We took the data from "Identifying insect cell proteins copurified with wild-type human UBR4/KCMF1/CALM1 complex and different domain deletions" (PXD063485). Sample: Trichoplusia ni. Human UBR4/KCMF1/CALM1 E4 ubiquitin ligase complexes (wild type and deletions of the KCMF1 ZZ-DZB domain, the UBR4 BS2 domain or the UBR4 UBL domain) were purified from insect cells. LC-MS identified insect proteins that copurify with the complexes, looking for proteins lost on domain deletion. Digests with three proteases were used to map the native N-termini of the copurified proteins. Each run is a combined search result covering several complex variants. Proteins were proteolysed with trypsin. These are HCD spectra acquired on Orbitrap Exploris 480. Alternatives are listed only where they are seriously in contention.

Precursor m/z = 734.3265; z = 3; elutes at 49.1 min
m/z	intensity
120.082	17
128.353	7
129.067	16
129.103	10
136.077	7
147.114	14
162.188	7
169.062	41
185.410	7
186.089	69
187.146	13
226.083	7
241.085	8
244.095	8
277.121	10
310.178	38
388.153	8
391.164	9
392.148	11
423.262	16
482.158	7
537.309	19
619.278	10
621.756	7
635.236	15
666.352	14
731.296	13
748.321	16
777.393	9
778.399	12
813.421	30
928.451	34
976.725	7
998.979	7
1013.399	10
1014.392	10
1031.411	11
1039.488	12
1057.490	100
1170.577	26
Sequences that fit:
#1 GQENGSENNTIEDFENIYK [high]
Modified residues: none
Chemical formula: C92H137N25O38
Monoisotopic mass: 2199.9556 Da
Intensity explained: 77%
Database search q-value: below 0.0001
Protein: Kinesin-like protein KIF20B isoform X1 (LOC113499871, A0A7E5W7P1)
Species: Trichoplusia ni
Annotation: Imm-F (120.08), y(1)-H2O (129.10), Imm-Y (136.08), y(1) (147.11), b(2)-NH3 (169.06), b(2) (186.09), internal-EN-H2O (226.08), internal-EN (244.10), internal-FE (277.12), y(2) (310.18), internal-ENGS (388.15), internal-FEN (391.16), internal-EDF (392.15), y(3) (423.26), y(4) (537.31), y(5) (666.35), y(6) (813.42), y(7) (928.45), b(10)-H2O (1013.40), b(10)-NH3 (1014.39), b(10) (1031.41), y(8)-H2O (1039.49), y(8) (1057.49), y(9) (1170.58)